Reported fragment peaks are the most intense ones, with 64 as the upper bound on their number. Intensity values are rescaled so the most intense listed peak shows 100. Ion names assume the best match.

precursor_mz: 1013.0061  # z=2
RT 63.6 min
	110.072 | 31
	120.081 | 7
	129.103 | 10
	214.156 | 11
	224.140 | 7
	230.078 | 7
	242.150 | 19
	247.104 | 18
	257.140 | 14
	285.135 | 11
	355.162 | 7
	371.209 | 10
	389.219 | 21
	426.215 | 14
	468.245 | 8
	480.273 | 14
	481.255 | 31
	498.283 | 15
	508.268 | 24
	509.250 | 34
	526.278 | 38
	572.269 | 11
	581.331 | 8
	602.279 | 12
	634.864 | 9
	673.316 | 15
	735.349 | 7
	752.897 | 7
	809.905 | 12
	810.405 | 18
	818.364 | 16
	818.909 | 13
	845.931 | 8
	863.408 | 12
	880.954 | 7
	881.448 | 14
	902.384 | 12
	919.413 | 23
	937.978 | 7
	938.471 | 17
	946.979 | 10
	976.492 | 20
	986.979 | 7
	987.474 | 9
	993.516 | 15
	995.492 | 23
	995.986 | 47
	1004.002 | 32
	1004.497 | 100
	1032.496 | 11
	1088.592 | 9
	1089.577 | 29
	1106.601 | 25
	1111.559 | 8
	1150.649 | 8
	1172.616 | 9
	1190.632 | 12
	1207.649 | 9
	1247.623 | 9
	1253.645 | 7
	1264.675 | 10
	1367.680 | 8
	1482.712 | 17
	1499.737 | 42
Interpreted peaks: 247.104 y2; 818.364 y8; 919.413 y9; 1032.496 y10; 1499.737 y14; 242.150 b2; 389.219 b3; 526.278 b4; 993.516 b8; 1106.601 b9; 1207.649 b10; 1264.675 b11; 946.979 b17(2+); 230.078 y2-17; 902.384 y9-17; 1482.712 y14-17; 224.140 b2-18; 371.209 b3-18; 508.268 b4-18; 509.250 b4-17; 735.349 b6-17; 863.408 b7-17; 976.492 b8-17; 1088.592 b9-18; 1089.577 b9-17; 1190.632 b10-17; 752.897 b13-17(2+); 810.405 b14-17(2+); 845.931 b15-17(2+); 880.954 b16-18(2+); 881.448 b16-17(2+); 937.978 b17-18(2+); 938.471 b17-17(2+); 214.156 a2; 498.283 a4; 1004.002 parent-18(2+); 1004.497 parent-17(2+); 257.140 internal FH-28; 285.135 internal FH; 355.162 internal PEQ; 468.245 internal PEQL; 581.331 internal PEQLI; 110.072 immonium H; 120.081 immonium F
Top hit: QLFHPEQLITGKEDAANN
Probability correct: 70%
Next best: QIFHPEQLITGKEDAANN (prob. 30%)
Observed mass: 2023.998 Da

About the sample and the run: Sample origin: Homo sapiens. Tandem mass spectra were obtained by HCD.